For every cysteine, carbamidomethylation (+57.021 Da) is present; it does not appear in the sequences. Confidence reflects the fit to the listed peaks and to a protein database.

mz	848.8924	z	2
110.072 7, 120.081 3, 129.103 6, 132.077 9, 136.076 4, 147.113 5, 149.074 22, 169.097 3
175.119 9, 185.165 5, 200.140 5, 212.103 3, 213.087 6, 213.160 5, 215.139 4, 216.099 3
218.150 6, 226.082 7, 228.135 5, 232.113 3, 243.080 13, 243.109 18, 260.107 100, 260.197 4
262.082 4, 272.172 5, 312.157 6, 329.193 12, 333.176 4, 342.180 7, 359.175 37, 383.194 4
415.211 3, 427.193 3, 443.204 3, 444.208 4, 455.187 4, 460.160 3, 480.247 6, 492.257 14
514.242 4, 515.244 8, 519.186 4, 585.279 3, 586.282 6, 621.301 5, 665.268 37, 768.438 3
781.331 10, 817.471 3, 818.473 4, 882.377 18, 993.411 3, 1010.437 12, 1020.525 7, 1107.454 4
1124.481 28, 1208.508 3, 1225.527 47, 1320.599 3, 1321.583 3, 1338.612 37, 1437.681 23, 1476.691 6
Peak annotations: {"175.12": "y1", "272.17": "y2", "329.19": "y3", "492.26": "y4", "621.30": "y5", "781.33": "y6", "882.38": "y7", "1010.44": "y8", "1124.48": "y9", "1225.53": "y10", "1338.61": "y11", "1437.68": "y12", "260.11": "b2", "359.18": "b3", "993.41": "y8-17", "1107.45": "y9-17", "1208.51": "y10-17", "1320.60": "y11-18", "1321.58": "y11-17", "243.08": "b2-17", "232.11": "a2", "185.17": "internal VL-28", "200.14": "internal QV-28", "213.16": "internal VL", "215.14": "internal LT", "216.10": "internal TN", "228.14": "internal QV", "243.11": "internal NQ", "519.19": "internal QTCE", "136.08": "imm. Y"}
Candidate: MQVLTNQTCEYGPR
Certainty: 99%
Runners-up: n/a
Chemical formula: C70H113N21O24S2
Theoretical neutral mass: 1695.7709 Da
Precursor mass error: -0.4 ppm
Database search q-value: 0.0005
Peptide ends: one end was not made by the enzyme
Order not fixed by the main ion series: M1-Q2

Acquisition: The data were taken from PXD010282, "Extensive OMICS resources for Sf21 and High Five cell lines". The study's record names Spodoptera frugiperda and Trichoplusia ni. Experimental condition: strain: Sf21; material: cells; extract: tryptic peptides, high pH reversed-phase prefractionated; method: MaxQuant Andromeda peak list, HCD FTMS. Cleavage enzyme: trypsin. Charge deconvolution was applied to those fragments whose charge was readable.